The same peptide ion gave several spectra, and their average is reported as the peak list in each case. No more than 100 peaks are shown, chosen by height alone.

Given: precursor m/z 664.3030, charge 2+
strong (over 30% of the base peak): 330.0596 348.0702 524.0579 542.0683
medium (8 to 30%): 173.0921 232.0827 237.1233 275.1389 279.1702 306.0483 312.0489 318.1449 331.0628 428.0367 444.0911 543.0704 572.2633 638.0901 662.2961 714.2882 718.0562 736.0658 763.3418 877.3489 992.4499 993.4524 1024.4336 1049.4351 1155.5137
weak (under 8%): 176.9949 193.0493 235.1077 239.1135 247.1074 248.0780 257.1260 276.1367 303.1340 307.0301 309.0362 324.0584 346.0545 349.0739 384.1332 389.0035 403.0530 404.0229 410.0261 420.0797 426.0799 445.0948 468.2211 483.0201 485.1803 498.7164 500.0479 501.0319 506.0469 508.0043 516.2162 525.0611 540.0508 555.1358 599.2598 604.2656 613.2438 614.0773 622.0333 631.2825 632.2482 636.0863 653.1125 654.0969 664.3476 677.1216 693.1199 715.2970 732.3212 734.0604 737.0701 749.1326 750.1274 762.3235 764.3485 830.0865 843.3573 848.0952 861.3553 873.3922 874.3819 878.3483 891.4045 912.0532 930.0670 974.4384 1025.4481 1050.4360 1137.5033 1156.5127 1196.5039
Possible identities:
* ATYTQTHMDFI - 0.99
Modified residues: none; Molecular formula: C59H86N14O19S; Protein match: Tryptophanase (tnaA, P0A853); Location: 425-435; Order not shown by the fragments: A1-T2, H7-D9
Labelled peaks:
173.0921  b2
279.1702  y2
318.1449  b3-H2O
516.2162  b9-H2O^2
662.2961  y5
763.3418  y6
764.3485  y6 M+1
873.3922  y7-H2O
874.3819  y7-NH3
891.4045  y7
974.4384  y8-H2O
992.4499  y8
993.4524  y8 M+1
1049.4351  b9
1050.4360  b9 M+1
1137.5033  y9-H2O
1155.5137  y9
1156.5127  y9 M+1
1196.5039  b10

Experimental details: Taxonomy: Escherichia coli. Fragmentation: HCD.